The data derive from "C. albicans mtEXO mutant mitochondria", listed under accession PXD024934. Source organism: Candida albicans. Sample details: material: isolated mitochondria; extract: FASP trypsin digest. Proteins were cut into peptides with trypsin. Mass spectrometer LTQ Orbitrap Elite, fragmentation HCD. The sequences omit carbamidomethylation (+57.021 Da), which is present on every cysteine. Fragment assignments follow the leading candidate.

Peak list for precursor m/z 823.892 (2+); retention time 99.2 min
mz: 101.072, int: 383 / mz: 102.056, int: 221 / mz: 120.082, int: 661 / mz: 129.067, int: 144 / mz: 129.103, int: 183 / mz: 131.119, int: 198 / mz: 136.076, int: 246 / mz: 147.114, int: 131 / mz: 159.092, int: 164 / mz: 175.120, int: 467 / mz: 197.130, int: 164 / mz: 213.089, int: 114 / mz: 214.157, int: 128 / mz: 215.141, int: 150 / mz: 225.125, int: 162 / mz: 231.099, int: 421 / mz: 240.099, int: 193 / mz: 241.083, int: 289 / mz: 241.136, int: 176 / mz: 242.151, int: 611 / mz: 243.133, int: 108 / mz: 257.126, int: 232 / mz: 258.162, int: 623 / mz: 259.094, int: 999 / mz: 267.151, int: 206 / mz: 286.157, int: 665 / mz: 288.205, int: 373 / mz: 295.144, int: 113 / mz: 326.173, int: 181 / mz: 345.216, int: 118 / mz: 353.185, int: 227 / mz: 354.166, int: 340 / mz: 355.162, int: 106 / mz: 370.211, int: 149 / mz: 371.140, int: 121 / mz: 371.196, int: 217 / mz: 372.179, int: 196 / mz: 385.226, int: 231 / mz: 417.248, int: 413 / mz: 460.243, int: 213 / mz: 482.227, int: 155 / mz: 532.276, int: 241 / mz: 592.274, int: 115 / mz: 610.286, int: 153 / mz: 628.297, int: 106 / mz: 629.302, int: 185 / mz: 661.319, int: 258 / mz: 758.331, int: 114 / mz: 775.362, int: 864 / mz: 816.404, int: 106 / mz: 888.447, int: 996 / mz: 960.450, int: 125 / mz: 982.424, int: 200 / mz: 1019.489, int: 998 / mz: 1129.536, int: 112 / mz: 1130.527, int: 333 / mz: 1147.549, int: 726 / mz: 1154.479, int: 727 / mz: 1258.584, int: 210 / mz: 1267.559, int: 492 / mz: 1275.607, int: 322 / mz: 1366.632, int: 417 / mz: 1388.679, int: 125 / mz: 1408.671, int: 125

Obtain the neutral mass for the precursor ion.
The m/z less the proton mass (1.00728), all multiplied by 2, is 1645.769 Da.

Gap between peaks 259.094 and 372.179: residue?
The step is 113.085; leucine or isoleucine (L/I) has residue mass 113.084 and matches it.

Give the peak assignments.
mz,ion
175.120,y1
288.205,y2
417.248,y3
532.276,y4
661.319,y5
775.362,y6
888.447,y7
1019.489,y8
1147.549,y9
1275.607,y10
259.094,b2
372.179,b3
628.297,b5
758.331,y6-NH3
1129.536,y9-H2O
1130.527,y9-NH3
1258.584,y10-NH3
629.302,y10-H2O^2
241.083,b2-H2O
354.166,b3-H2O
482.227,b4-H2O
610.286,b5-H2O
102.056,a1
231.099,a2
214.157,int(LQ-CO)
215.141,int(EL-CO)
225.125,int(EL-H2O)
242.151,int(LQ)
243.133,int(EL)
257.126,int(QQ)
353.185,int(ELQ-H2O)
370.211,int(LQQ)
371.196,int(ELQ)
101.072,imm Q

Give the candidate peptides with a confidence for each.
EELQQMLNEDELR
Confidence: 0.99
Close rivals: none close

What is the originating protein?
ADP-ribosylation factor (ARF2, Q5AND9), residues 105 to 117.

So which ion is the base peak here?
m/z 259.094 corresponds to b2, i.e. the first 2 residues (EE), charge 1+.

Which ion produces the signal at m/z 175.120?
You are looking at y1 at m/z 175.120, which corresponds to the last residue (R), charge 1+.

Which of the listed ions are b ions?
b2, b3 and b5.